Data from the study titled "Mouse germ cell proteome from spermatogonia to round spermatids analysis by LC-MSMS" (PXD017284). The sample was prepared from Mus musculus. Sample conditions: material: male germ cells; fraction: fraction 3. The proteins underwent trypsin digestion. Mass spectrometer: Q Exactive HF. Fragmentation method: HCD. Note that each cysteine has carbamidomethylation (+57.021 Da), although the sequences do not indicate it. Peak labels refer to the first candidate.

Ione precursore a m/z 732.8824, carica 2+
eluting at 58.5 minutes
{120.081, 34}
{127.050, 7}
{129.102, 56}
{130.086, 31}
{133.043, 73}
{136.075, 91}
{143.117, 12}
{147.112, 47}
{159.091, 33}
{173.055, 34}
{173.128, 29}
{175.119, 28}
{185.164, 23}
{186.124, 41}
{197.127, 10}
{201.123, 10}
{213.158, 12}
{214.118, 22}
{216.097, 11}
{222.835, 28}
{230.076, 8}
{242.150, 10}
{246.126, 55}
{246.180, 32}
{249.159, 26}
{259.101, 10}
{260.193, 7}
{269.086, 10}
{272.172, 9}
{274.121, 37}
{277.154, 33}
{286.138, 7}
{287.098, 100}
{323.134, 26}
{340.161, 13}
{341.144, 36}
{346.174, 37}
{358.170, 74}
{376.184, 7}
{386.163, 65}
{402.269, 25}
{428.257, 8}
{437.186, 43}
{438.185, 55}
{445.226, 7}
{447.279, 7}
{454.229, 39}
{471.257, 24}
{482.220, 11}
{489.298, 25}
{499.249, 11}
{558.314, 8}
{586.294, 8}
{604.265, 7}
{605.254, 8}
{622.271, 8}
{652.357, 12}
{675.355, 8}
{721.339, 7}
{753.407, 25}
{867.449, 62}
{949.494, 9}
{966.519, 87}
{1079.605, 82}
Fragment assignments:
129.102 → y(1)-18
130.086 → y(1)-17
136.075 → imm. Y
147.112 → y(1)
173.055 → b(2)
185.164 → int(VL-28)
186.124 → int(NV-28)
213.158 → int(VL)
214.118 → int(NV)
216.097 → int(NT)
230.076 → int(DN)
246.180 → y(2)
259.101 → a(3)
269.086 → b(3)-18
287.098 → b(3)
358.170 → a(4)
386.163 → b(4)
402.269 → y(4)
471.257 → a(5)
482.220 → b(5)-17
489.298 → y(5)
499.249 → b(5)
652.357 → y(6)
753.407 → y(7)
867.449 → y(8)
949.494 → y(9)-17
966.519 → y(9)
1079.605 → y(10)
Peptide call: GDNVLVNTYSGVVK
How sure: secure, 99%
PTMs: none
Calculated mass: 1463.7620 Da
Share of listed intensity explained: 57%
Bond coverage: 11 of 13
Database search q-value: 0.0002
Source protein: Mitogen-activated protein kinase kinase kinase 15 (Map3k15, A2AQW0)
Measured neutral mass: 1463.750 Da
Residues whose order the peaks leave open: G1-D2, G11-V12